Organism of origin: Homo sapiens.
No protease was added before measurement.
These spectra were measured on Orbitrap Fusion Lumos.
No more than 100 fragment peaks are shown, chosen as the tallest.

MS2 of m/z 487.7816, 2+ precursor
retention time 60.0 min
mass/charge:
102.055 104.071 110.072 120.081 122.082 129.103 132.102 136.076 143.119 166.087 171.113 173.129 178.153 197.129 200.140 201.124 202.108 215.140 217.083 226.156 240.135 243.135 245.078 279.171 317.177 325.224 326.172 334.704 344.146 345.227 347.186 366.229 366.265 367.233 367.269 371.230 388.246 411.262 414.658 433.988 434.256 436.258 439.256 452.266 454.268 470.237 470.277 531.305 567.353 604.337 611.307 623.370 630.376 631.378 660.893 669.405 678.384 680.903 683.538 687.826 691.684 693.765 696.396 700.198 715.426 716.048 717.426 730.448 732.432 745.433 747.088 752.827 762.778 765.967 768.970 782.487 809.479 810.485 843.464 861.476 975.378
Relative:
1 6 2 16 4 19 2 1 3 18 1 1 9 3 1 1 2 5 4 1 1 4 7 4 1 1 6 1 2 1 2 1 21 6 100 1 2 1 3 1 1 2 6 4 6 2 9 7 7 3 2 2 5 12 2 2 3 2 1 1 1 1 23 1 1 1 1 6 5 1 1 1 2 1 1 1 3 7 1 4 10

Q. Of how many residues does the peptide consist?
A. Length: 8 residues.

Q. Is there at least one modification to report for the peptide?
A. No modification to report.

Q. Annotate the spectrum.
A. b6 at 696.396; y1 at 166.087; imm(F) at 120.081; b5 at 567.353; internal-PVEI at 439.256; internal-PVE at 326.172; internal-EKPV at 454.268; y6 at 732.432; a2 at 215.140; y7 at 861.476; y2 at 279.171; b2 at 243.135; b6-H2O at 678.384; b7 at 809.479; y5 at 604.337; internal-KPV at 325.224; imm(E) at 102.055; y7-H2O at 843.464; b3 at 371.230

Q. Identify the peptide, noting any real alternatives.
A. IEKPVEIF - secure

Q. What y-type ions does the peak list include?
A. y1, y2, y5, y6 and y7.

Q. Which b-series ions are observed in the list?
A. b2, b3, b5, b6 and b7.

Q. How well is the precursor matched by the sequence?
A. Against the calculated m/z of 487.7815, the error is +0.2 ppm.